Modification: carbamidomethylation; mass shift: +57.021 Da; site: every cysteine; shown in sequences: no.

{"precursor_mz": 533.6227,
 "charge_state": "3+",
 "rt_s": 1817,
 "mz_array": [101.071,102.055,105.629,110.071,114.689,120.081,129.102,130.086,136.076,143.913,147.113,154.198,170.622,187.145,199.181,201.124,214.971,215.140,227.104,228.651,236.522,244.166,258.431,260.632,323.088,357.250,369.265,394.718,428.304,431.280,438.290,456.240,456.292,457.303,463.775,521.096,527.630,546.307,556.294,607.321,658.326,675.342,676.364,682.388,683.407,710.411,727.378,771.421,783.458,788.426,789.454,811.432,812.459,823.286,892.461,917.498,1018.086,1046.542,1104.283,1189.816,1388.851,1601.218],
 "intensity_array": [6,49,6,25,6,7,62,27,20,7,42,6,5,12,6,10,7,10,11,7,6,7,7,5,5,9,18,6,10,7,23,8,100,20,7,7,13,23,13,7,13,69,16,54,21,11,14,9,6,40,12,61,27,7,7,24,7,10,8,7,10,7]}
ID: RVLSPEELEDRQK
Reliability: secure, 99%
Calculated monoisotopic mass: 1597.8424 Da
Precursor error: +2.4 ppm
Matched intensity: 59%
Cleavages seen: 8 of 12
Protein: Chromodomain-helicase-DNA-binding protein 1-like (CHD1L, Q86WJ1)
Residues: 633-645
Organism: Homo sapiens
Ions assigned:
- Imm-Q, 101.071
- Imm-E, 102.055
- b_2-NH3++, 120.081
- y_1-H2O, 129.102
- y_1-NH3, 130.086
- y_1, 147.113
- LS internal, 201.124
- PE internal, 227.104
- b_4++, 228.651
- b_3, 369.265
- y_6++, 394.718
- y_3, 431.280
- b_4-H2O, 438.290
- b_4, 456.292
- y_4, 546.307
- y_5-NH3, 658.326
- y_5, 675.342
- b_6, 682.388
- y_6, 788.426
- b_7, 811.432

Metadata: Source organism: Homo sapiens. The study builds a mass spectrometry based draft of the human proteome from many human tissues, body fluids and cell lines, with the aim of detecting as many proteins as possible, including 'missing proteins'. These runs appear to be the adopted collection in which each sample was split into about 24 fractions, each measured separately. Digest: trypsin. The data were collected using HCD fragmentation.